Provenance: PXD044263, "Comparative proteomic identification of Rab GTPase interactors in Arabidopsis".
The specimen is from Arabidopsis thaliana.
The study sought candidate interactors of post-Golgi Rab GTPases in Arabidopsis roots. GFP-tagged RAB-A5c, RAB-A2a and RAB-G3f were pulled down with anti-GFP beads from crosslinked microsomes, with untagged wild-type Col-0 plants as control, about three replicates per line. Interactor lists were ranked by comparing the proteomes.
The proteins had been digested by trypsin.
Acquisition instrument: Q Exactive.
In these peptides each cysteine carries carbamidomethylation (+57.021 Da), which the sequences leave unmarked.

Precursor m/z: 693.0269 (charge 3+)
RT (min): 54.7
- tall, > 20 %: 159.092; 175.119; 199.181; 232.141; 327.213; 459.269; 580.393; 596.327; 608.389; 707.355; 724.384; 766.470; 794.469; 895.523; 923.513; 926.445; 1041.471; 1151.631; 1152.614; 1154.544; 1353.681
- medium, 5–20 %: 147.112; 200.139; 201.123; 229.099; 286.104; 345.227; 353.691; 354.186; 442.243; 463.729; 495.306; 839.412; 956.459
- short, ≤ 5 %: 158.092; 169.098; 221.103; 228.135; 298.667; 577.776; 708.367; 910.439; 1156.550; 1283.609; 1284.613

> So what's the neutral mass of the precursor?
2076.059 Da. Working: subtract the proton mass 1.00728 from the m/z, then multiply by 3.

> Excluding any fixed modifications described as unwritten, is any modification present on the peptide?
Nope.

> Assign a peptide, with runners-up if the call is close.
* LGRPALWELDSDQHNIGR	0.99

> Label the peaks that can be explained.
158.09 [y1-NH3]; 159.09 [imm(W)]; 169.10 [internal-PA]; 175.12 [y1]; 200.14 [internal-NI-CO]; 228.14 [internal-NI]; 232.14 [y2]; 298.67 [y5²⁺]; 327.21 [b3]; 345.23 [y3]; 354.19 [y6-NH3²⁺]; 442.24 [y4-NH3]; 459.27 [y4]; 463.73 [y8²⁺]; 495.31 [b5]; 577.78 [y10²⁺]; 580.39 [a6]; 596.33 [y5]; 608.39 [b6]; 707.36 [y6-NH3]; 724.38 [y6]; 766.47 [a7]; 794.47 [b7]; 839.41 [y7]; 923.51 [b8]; 926.45 [y8]; 1041.47 [y9]; 1151.63 [b10]; 1154.54 [y10]; 1283.61 [y11]; 1284.61 [y11 isotope]; 1353.68 [b12]

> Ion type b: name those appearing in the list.
b3, b5, b6, b7, b8, b10 and b12.